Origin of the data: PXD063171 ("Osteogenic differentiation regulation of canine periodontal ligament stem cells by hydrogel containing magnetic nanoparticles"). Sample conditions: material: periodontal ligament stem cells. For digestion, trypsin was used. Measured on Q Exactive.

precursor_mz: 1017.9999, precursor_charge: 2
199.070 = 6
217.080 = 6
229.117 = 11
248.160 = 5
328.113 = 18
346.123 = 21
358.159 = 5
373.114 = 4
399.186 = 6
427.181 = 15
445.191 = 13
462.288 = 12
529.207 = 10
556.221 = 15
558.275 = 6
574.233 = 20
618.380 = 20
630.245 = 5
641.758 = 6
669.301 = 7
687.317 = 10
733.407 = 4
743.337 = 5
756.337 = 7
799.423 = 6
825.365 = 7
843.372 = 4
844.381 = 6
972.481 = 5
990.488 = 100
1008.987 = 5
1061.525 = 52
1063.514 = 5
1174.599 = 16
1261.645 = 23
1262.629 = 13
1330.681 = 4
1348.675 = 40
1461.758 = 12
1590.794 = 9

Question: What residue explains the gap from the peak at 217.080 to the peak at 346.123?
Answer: Observed difference: 129.043. Matching residue: glutamate (E). Residue mass: 129.043.

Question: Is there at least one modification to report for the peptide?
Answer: Yes. On the peptide: carbamidomethylation on C12.

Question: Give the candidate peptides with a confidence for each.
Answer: ESEVEISSLAPC[+57.0215]DGVTLTK
Certainty: firm

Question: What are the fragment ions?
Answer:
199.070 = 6 b2-H2O
217.080 = 6 b2
229.117 = 11 int EV
248.160 = 5 y2
328.113 = 18 b3-H2O
346.123 = 21 b3
358.159 = 5 int EVE
373.114 = 4 int PC[+57.0215]D
399.186 = 6 ?
427.181 = 15 b4-H2O
445.191 = 13 b4
462.288 = 12 y4
529.207 = 10 int PC[+57.0215]DGV
556.221 = 15 b5-H2O
558.275 = 6 ?
574.233 = 20 b5
618.380 = 20 y6
630.245 = 5 ?
641.758 = 6 ?
669.301 = 7 b6-H2O
687.317 = 10 b6
733.407 = 4 y7
743.337 = 5 ?
756.337 = 7 b7-H2O
799.423 = 6 ?
825.365 = 7 ?
843.372 = 4 b8-H2O
844.381 = 6 ?
972.481 = 5 y9-H2O
990.488 = 100 y9
1008.987 = 5 p-H2O^2+
1061.525 = 52 y10
1063.514 = 5 ?
1174.599 = 16 y11
1261.645 = 23 y12
1262.629 = 13 ?
1330.681 = 4 ?
1348.675 = 40 y13
1461.758 = 12 y14
1590.794 = 9 y15

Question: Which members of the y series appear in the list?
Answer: y2, y4, y6, y7, y9, y10, y11, y12, y13, y14 and y15.

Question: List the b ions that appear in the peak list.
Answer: b2, b3, b4, b5 and b6.